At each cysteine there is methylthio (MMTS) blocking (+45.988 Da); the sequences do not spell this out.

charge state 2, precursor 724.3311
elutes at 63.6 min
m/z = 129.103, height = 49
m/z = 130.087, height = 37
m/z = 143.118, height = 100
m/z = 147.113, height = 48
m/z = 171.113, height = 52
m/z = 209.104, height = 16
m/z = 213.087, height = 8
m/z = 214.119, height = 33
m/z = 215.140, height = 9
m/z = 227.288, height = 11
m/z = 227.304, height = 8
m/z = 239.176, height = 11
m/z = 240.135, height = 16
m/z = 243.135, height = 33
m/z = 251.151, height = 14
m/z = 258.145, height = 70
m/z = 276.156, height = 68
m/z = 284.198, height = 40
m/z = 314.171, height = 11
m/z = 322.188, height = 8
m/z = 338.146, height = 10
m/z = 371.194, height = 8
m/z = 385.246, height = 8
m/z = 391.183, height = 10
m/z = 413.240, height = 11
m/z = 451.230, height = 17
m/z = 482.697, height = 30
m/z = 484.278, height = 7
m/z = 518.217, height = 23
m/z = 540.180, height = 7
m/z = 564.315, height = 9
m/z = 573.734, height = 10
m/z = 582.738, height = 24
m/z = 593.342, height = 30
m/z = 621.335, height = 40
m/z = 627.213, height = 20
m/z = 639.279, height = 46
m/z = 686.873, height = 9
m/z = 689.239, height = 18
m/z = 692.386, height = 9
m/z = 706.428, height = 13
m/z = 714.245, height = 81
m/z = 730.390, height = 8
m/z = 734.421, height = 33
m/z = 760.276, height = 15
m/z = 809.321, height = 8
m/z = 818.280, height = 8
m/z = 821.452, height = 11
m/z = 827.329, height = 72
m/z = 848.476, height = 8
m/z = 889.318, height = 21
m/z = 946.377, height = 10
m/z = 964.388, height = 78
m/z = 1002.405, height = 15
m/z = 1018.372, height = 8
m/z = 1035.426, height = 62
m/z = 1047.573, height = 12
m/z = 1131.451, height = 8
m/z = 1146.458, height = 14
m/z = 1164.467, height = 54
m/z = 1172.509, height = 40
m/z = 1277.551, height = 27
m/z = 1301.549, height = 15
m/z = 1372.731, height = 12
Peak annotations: y1+ +K = 147.113; y2+ +E = 276.156; y3+ +D = 391.183; y4+ +C = 540.180; y5+ +S = 627.213; y6+ +S = 714.245; y7+ +L = 827.329; y8+ +H = 964.388; y8++ = 482.697; y9+ +A = 1035.426; y9++ = 518.217; y10+ +E = 1164.467; y10++ = 582.738; y11+ +L = 1277.551; y11++ = 639.279; b2+ +GI = 171.113; b3+ +L = 284.198; b4+ +E = 413.240; b5+ +A = 484.278; b6+ +H = 621.335; b7+ +L = 734.421; b8+ +S = 821.452; b11+ +SCD = 1172.509; b12+ +E = 1301.549; y1-H2O+ = 129.103; y1-NH3+ = 130.087; y2-H2O+ = 258.145; y7-H2O+ = 809.321; y8-H2O+ = 946.377; y10-H2O+ = 1146.458; y10-H2O++ = 573.734; a2+ = 143.118; a4+ = 385.246; a6+ = 593.342; a7+ = 706.428; int(AH) = 209.104; int(LE-CO) = 215.140; int(LE) = 243.135; int(HL) = 251.151; int(LEA) = 314.171; int(AHL) = 322.188; int(EAH) = 338.146; int(LEAH) = 451.230
Rank 1: GILEAHLSSCDEK
How sure: 99%
Next best: n/a
Mods: only the fixed ones
Chemical formula: C59H98N16O22S2
Intensity explained: 84%
Bonds covered: 11 of 12
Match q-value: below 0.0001
Neutral mass: 1446.648 Da

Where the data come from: The biological material was derived from Arabidopsis thaliana. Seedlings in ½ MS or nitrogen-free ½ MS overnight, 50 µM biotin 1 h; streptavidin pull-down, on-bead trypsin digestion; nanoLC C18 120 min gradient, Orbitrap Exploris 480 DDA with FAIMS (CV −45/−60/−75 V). Digestion enzyme: trypsin. Spectra from Orbitrap Exploris 480, fragmentation method HCD.